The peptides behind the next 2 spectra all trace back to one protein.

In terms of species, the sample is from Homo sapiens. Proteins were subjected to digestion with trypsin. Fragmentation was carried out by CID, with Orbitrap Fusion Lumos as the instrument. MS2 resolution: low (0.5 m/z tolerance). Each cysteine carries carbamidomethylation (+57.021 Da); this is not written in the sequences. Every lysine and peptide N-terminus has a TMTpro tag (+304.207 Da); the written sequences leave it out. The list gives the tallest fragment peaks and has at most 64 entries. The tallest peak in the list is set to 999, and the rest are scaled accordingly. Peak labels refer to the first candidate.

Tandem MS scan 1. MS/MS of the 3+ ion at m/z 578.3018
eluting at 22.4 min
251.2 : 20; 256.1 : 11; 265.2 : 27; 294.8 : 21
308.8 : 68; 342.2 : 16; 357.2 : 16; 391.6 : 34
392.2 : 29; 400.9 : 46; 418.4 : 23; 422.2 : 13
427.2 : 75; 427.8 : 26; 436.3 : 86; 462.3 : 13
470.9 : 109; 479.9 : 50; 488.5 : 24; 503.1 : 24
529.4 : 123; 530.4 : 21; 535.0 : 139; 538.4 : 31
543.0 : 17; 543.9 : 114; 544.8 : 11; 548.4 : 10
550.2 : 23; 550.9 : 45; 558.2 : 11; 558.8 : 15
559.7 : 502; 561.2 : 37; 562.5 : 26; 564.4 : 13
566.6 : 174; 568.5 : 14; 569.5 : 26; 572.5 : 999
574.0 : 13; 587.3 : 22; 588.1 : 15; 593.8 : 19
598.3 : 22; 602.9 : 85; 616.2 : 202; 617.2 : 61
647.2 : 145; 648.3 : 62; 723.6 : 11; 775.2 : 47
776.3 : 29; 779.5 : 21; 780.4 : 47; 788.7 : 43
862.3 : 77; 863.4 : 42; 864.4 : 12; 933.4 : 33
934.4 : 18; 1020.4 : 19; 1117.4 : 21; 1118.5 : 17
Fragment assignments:
  572.5 precursor-18^3
  559.7 y11^2
  616.2 b3
  647.2 y6
  535.0 b8-18^2 or b8-17^2
  529.4 b2
  543.9 b8^2
  470.9 b7-18^2
  436.3 b6^2
  602.9 y12^2
  862.3 y8
  648.3 y6+i
  617.2 b3+i
  479.9 b7^2
  775.2 y7
  863.4 y8+i
  933.4 y9
  776.3 y7+i
  392.2 b1
  265.2 b2^2
  503.1 y4
  598.3 b3-18
  587.3 b9^2
  530.4 b2+i
  1117.4 y11
  1020.4 y10
  934.4 y9+i
  1118.5 y11+i
Best hit: SHSPSASQSGSQLR
ID confidence: 99%

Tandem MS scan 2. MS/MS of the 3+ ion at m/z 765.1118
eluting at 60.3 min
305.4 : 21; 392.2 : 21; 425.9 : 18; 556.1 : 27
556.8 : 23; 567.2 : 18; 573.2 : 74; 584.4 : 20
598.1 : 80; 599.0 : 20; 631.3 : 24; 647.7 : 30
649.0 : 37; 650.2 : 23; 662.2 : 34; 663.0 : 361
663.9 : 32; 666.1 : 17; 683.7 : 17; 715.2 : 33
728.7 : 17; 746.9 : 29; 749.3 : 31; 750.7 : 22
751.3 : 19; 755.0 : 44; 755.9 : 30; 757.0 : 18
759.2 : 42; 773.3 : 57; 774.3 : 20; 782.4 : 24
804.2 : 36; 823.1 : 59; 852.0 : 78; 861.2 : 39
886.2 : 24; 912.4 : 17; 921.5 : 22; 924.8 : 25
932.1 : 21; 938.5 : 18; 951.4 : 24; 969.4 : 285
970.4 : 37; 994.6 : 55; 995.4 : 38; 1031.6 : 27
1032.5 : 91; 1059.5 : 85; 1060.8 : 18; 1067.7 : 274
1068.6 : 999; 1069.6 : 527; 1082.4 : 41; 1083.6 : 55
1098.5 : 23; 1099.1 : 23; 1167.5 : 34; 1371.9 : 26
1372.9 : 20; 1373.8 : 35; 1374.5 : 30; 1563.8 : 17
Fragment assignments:
  663.0 b7^2
  969.4 y9
  598.1 b6^2
  573.2 y5
  823.1 y12^2
  773.3 y7
  994.6 b14^2
  759.2 precursor-18^3
  861.2 b11^2
  970.4 y9+i
  556.1 y5-17
  631.3 b4-18
  1098.5 y10
  392.2 b1
  774.3 y7+i
Best hit: SASVNKEPVSLPGIMR
ID confidence: 99%

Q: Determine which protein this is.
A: LIM domain only protein 7 (LMO7, Q8WWI1).